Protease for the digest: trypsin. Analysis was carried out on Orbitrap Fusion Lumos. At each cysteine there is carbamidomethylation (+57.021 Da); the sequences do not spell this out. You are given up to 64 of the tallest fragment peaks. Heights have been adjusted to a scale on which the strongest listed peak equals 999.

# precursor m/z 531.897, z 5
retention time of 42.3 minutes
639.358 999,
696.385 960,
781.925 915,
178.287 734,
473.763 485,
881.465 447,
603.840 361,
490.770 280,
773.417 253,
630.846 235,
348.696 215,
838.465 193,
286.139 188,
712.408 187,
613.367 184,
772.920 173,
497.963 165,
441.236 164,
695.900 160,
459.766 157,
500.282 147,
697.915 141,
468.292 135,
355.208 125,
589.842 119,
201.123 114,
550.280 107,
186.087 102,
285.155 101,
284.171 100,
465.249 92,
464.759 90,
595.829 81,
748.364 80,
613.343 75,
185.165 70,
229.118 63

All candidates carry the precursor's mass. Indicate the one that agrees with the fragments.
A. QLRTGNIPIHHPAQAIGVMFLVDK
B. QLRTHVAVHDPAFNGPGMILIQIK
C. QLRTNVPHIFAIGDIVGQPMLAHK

QLRTNVPHIFAIGDIVGQPMLAHK, option C. The number of matched b and y ions is 0 for A, 0 for B and 16 for C.

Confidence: firm, 99%
Peak labels: b11++ at 639.358; y6+ at 696.385; b14++ at 781.925; b8++ at 473.763; y8+ at 881.465; b10++ at 603.840; y9++ at 490.770; b14-NH3++ at 773.417; b11-NH3++ at 630.846; y6++ at 348.696; b15++ at 838.465; int. IGD at 286.139; b6+ at 712.408; b14-H2O++ at 772.920; y8++ at 441.236; b12++ at 695.900; y4+ at 468.292; y3+ at 355.208; int. DI-CO at 201.123; int. PMLAH at 550.280; int. GQ at 186.087; int. VGQ at 285.155; y2+ at 284.171; b8-NH3++ at 465.249; b8-H2O++ at 464.759; b5+ at 613.343; int. DI at 229.118